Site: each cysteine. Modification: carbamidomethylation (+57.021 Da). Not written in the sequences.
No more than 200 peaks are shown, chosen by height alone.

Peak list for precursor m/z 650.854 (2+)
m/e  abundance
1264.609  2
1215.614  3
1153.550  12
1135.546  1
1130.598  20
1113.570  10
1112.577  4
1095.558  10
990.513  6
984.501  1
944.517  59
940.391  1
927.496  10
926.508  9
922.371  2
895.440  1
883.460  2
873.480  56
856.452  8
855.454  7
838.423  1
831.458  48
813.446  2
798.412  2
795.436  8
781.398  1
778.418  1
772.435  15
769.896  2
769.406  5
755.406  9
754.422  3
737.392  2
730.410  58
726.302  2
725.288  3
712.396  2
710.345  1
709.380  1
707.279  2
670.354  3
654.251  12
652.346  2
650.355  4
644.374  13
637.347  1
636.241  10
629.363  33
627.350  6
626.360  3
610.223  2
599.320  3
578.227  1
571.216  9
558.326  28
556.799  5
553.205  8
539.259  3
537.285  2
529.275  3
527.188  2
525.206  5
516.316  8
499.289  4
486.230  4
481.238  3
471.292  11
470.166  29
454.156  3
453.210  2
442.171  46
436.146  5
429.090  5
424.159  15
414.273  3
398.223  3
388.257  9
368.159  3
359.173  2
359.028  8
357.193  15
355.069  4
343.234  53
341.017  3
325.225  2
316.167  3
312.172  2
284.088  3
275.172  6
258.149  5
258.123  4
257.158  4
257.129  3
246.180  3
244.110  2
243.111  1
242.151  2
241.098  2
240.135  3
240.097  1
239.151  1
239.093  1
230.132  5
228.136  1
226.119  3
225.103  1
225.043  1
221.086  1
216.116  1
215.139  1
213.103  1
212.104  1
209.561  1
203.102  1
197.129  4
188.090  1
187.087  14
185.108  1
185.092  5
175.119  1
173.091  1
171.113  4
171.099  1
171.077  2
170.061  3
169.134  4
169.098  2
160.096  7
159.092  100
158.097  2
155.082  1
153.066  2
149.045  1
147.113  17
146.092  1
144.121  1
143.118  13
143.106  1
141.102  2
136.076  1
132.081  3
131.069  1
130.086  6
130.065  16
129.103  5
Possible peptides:
- GLWATQQQLQK, probability 0.99
Calculated monoisotopic mass: 1299.6935 Da
Bonds covered: 9 of 10
Neutral mass: 1299.693 Da
Peak assignments:
m/z 147.113: y1 +K
m/z 275.172: y2 +Q
m/z 388.257: y3 +L
m/z 516.316: y4 +Q
m/z 644.374: y5 +Q
m/z 772.435: y6 +Q
m/z 873.480: y7 +T
m/z 944.517: y8 +A
m/z 1130.598: y9 +W
m/z 171.113: b2 +GL
m/z 357.193: b3 +W
m/z 529.275: b5 +AT
m/z 129.103: y1-18
m/z 130.086: y1-17
m/z 499.289: y4-17
m/z 627.350: y5-17
m/z 755.406: y6-17
m/z 856.452: y7-17
m/z 926.508: y8-18
m/z 927.496: y8-17
m/z 1112.577: y9-18
m/z 1113.570: y9-17
m/z 556.799: y9-18(2+)
m/z 895.440: b8-18
m/z 143.118: a2
m/z 155.082: internal AT-18
m/z 173.091: internal AT
m/z 242.151: internal QL
m/z 258.123: internal WA
m/z 359.173: internal WAT
m/z 486.230: internal TQQQ
m/z 159.092: Imm-W
m/z 144.121: a2+i
m/z 160.096: Imm-W+i

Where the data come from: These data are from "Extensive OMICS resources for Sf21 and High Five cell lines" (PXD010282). Species listed for the study: Spodoptera frugiperda and Trichoplusia ni. Experimental condition: strain: High Five; material: cells; extract: tryptic peptides, high pH reversed-phase prefractionated; method: MaxQuant Andromeda peak list, HCD FTMS. Digest: trypsin. Fragment m/z values are singly charged equivalents where a charge could be assigned, and as recorded otherwise.